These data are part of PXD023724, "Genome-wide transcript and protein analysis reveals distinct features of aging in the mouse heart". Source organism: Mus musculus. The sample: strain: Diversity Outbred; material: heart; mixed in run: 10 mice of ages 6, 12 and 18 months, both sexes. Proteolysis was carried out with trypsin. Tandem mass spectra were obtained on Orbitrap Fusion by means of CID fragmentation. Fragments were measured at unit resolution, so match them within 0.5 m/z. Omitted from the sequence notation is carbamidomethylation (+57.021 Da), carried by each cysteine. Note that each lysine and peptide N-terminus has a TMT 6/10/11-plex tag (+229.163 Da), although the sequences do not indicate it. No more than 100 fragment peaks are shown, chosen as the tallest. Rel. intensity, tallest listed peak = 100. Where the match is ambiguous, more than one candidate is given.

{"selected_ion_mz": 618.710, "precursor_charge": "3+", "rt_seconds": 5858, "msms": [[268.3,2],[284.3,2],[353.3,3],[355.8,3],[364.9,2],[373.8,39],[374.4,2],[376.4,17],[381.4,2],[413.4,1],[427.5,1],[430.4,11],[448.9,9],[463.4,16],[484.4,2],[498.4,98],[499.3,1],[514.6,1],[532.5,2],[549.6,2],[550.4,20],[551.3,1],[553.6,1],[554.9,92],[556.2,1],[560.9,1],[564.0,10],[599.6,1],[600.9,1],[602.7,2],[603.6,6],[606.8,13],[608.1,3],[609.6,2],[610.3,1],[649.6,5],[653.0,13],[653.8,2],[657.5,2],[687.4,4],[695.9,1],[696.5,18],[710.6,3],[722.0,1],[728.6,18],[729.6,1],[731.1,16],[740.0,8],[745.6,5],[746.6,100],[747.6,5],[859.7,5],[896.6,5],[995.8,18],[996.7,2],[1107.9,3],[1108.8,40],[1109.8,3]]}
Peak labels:
* 376.4 = y1 +K
* 463.4 = y2 +S
* 550.4 = y3 +S
* 649.6 = y4 +V
* 746.6 = y5 +P
* 373.8 = y5²⁺
* 859.7 = y6 +L
* 430.4 = y6²⁺
* 564.0 = y9²⁺ +PAV
* 657.5 = b4
* 728.6 = b5 +A
* 896.6 = b7 +PA
* 448.9 = b7²⁺
* 995.8 = b8 +V
* 498.4 = b8²⁺
* 1108.8 = b9 +L
* 554.9 = b9²⁺
* 603.6 = b10²⁺ +P
* 653.0 = b11²⁺ +V
* 696.5 = b12²⁺ +S
* 710.6 = b5-H2O
* 731.1 = b13-H2O²⁺
* 551.3 = y3+i
* 729.6 = b5+i
* 747.6 = y5+i
* 996.7 = b8+i
Leading candidate: ENLAAPAVLPVSSK (confidence 99%)
PTMs: only the fixed ones | Molecular formula: C78[13C]8H146N18[15N]2O24 | Theoretical neutral mass: 1853.1028 Da | Intensity explained: 88% | Cleavages seen: 9 of 13 | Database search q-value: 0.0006 | Protein match: Nascent polypeptide-associated complex subunit alpha, muscle-specific form (Naca, P70670) | Taxon: Mus musculus | Stretches of unproven order: E1-A4, P6-A7